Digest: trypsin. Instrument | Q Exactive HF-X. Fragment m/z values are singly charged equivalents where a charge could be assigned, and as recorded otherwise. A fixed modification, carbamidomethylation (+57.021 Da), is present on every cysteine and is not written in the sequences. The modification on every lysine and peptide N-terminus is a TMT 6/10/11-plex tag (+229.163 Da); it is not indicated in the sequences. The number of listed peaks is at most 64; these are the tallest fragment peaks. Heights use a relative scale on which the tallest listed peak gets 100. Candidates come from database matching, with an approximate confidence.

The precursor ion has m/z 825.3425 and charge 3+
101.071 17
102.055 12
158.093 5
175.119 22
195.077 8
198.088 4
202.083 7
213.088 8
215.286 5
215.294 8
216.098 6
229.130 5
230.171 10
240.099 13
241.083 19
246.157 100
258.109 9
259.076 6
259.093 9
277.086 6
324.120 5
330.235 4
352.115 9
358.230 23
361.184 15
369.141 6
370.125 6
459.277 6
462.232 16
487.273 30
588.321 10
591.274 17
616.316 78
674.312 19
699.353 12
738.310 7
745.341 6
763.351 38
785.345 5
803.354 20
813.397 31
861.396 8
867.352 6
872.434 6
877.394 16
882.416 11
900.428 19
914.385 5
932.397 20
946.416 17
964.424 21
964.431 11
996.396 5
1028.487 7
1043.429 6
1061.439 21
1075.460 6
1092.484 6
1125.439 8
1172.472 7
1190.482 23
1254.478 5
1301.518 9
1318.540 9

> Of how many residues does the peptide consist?
A total of 18 residues.

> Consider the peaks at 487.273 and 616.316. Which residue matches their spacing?
It works out to 129.043, which fits glutamate (E) (residue mass 129.043).

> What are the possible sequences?
QEEM[Oxidation]NSQQEEEEM[Oxidation]ETDAR 0.99

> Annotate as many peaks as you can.
246.16: y2 | 616.32: b3 | 763.35: b4 | 813.40: b5-CH4SO | 487.27: b2 | 358.23: b1 | 1190.48: y10-CH4SO | 175.12: y1 | 1061.44: y9-CH4SO | 964.42: b6 | 932.40: y8-CH4SO | 803.35: y7-CH4SO | 900.43: b6-CH4SO | 241.08: int(EE-H2O) | 674.31: y6-CH4SO | 101.07: imm(Q) | 591.27: y5 | 946.42: b6-H2O | 462.23: y4 | 877.39: b5 | 361.18: y3 | 240.10: int(QE-H2O) | 102.06: imm(E) | 699.35: b4-CH4SO | 230.17: tag ion | 588.32: a3 | 1318.54: y11-CH4SO | 259.09: int(EE) | 258.11: int(QE) | 1125.44: y9 | 738.31: y6 | 202.08: int(NS) | 1028.49: b7-CH4SO | 277.09: int(EM[Oxidation]) | 745.34: b4-H2O | 216.10: int(SQ) | 867.35: y7 | 259.08: int(EM[Oxidation]-H2O) | 1092.48: b7 | 1075.46: b7-NH3 | 459.28: a2 | 1254.48: y10 | 996.40: y8 | 158.09: y1-NH3 | 229.13: y2-NH3 | 198.09: int(SQ-H2O) | 330.24: a1

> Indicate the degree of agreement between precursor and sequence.
Calculated m/z 825.3426 implies an error of -0.1 ppm.

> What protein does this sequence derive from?
Splicing factor 3B subunit 2 (SF3B2, Q13435), residues 284 to 301.

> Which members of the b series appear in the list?
b1, b2, b3, b4, b5, b6 and b7.

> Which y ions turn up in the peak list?
y1, y2, y3, y4, y5, y6, y7, y8, y9 and y10.